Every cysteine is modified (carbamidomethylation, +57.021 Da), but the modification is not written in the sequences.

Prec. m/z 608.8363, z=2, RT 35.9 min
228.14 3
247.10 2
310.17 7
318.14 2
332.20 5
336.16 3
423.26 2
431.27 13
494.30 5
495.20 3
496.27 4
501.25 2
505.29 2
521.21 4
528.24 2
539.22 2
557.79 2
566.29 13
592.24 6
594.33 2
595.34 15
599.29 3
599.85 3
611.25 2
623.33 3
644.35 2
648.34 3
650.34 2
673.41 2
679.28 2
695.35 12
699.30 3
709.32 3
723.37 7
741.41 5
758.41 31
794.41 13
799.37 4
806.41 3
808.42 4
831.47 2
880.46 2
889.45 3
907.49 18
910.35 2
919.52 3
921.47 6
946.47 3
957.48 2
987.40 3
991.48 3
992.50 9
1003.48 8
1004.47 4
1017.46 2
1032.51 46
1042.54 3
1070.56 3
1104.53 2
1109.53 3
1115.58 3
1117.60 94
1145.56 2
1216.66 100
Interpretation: VIT[Dehydrated]YYTALYK - 85%; none of these - 15%
Calculated mass: 1215.6540 Da; Precursor mass error: +3.4 ppm; Matched intensity: 58%; Source protein: Outer membrane protein TolC (SAMN05444388_102476, A0A1M5JCZ8); Location: 145-154; Taxon: Flavobacterium johnsoniae
Identified fragments: 310.17 (y2+) | 336.16 (int(YTA)) | 423.26 (y3+) | 494.30 (y4+) | 595.34 (y5+) | 723.37 (b6+) | 758.41 (y6+) | 794.41 (b7+) | 907.49 (b8+) | 921.47 (y7+) | 1070.56 (b9+) | 1117.60 (y9+) | 1216.66 (p+)

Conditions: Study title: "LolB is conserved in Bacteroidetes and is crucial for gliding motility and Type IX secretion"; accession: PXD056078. Organism(s): Flavobacterium johnsoniae. enzyme=trypsin. Spectra from timsTOF Pro.